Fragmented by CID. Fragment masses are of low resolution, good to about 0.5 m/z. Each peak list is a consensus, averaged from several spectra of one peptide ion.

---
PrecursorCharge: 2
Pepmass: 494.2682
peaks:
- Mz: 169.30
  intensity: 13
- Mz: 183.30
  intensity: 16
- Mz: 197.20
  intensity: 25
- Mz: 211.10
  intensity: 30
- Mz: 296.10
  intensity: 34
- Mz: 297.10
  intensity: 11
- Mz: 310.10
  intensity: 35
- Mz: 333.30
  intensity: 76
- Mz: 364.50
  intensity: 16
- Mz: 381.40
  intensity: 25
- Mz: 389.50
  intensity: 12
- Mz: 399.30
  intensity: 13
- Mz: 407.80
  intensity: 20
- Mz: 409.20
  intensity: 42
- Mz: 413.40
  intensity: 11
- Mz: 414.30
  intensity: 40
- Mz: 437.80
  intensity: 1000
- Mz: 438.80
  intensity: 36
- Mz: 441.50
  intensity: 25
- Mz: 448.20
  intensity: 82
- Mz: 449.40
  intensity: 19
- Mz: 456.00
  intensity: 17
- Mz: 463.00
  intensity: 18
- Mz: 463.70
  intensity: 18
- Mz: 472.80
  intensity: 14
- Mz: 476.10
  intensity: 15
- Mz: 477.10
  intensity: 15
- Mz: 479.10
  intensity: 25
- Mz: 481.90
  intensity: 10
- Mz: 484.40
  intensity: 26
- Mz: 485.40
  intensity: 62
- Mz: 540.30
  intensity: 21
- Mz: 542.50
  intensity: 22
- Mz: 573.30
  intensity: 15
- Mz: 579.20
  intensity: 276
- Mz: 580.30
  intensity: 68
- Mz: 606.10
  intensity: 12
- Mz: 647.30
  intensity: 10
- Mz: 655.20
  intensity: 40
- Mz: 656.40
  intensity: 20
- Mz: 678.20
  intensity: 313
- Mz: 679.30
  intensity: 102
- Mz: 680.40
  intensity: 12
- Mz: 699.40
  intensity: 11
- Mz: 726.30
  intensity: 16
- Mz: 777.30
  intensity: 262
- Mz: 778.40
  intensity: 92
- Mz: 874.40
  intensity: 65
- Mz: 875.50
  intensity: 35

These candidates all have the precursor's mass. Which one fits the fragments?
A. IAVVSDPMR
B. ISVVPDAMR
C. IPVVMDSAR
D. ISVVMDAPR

Result: C, IPVVMDSAR. Matched b and y fragment ions: 2 for A, 3 for B, 13 for C and 3 for D.

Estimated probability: 99%
Fragment ions:
- 437.80: y8++
- 678.20: y6
- 579.20: y5
- 777.30: y7
- 679.30: y6 isotope
- 778.40: y7 isotope
- 448.20: y4
- 333.30: y3
- 580.30: y5 isotope
- 874.40: y8
- 485.40: precursor-H2O++
- 409.20: b4
- 655.20: b6
- 310.10: b3
- 875.50: y8 isotope
- 211.10: b2
- 540.30: b5
- 449.40: y4 isotope